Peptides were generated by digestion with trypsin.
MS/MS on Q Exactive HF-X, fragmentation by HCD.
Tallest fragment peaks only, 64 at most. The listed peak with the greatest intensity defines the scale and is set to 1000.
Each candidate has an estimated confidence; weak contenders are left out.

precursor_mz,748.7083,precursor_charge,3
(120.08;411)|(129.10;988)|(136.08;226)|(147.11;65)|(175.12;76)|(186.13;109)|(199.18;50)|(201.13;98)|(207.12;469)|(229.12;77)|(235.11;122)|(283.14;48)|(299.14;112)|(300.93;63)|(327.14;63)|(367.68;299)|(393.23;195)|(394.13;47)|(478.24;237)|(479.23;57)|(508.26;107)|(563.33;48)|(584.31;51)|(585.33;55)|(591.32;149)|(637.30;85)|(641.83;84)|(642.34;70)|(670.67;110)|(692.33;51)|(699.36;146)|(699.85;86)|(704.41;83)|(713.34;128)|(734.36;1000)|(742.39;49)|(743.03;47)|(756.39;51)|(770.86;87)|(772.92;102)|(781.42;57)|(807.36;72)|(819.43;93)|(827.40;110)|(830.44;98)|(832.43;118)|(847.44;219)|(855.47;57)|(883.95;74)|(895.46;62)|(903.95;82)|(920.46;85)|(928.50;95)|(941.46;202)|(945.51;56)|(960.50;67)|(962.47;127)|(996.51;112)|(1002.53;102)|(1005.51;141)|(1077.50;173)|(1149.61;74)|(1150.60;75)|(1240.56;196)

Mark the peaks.
175.12: y1
393.23: y3
508.26: y4
637.30: y5
734.36: y6
367.68: y6^2+
847.44: y7
962.47: y8
1077.50: y9
1240.56: y10
713.34: y12^2+
770.86: y13^2+
827.40: y14^2+
883.95: y15^2+
941.46: y16^2+
1005.51: y17^2+
670.67: y17^3+
235.11: b2
478.24: b4
591.32: b5
819.43: b7
584.31: b10^2+
641.83: b11^2+
996.51: y17-18^2+
1149.61: b10-18
1150.60: b10-17
207.12: a2
563.33: a5
743.03: p-17^3+
186.13: int(GK)
201.13: int(DI-28)
229.12: int(DI)
394.13: int(YDD)
120.08: Imm-F
136.08: Imm-Y

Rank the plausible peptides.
{"SFKDILDGKYDDLPEDAFR": 0.99}